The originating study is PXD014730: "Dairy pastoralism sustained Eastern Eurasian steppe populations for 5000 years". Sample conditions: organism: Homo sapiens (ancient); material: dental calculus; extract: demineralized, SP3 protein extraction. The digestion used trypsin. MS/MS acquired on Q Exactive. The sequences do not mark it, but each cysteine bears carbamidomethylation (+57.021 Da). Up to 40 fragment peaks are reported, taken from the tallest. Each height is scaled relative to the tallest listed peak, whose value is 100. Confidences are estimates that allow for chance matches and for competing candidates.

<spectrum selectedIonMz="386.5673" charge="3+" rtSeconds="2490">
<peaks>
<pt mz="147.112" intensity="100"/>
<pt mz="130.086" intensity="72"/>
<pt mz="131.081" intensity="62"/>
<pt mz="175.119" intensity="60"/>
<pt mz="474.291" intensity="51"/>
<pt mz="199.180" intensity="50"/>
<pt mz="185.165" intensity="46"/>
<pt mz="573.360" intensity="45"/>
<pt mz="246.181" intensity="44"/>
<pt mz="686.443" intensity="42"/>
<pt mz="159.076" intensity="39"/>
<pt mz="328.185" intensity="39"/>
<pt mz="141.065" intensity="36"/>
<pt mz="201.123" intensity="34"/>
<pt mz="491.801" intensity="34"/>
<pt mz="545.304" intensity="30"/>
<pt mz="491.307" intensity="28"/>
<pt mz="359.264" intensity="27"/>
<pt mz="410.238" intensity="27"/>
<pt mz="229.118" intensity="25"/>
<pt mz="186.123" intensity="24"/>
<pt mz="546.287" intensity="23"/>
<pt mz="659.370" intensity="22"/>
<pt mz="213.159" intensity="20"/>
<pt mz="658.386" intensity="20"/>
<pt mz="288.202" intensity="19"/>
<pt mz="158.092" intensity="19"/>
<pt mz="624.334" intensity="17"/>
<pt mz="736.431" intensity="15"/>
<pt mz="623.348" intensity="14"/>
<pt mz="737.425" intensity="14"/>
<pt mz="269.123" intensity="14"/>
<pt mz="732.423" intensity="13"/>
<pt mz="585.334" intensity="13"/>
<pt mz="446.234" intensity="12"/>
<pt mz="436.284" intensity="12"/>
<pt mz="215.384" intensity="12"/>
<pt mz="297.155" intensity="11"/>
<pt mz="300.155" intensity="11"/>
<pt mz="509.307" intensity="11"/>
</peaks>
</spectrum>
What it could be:
* GTQGKIVDLVK: 0.99
PTMs: none | Elemental formula: C51H92N14O16 | Theoretical neutral mass: 1156.6816 Da | Intensity explained: 67% | Bonds covered: 8 of 10 | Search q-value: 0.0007 | Precursor neutral mass: 1156.680 Da | Order not fixed by the main ion series: G1-T2, G4-K5
Ion assignments:
y1-NH3 130.086
a2 131.081
b2-H2O 141.065
y1 147.112
b2 159.076
internal IV-CO 185.165
internal GK 186.123
internal DL-CO 201.123
internal IV 213.159
internal DL 229.118
y2 246.181
b3-H2O 269.123
internal IVD 328.185
y3 359.264
y8^2 436.284
y4 474.291
y9-H2O^2 491.307
y9-NH3^2 491.801
y5 573.360
b6 585.334
y6 686.443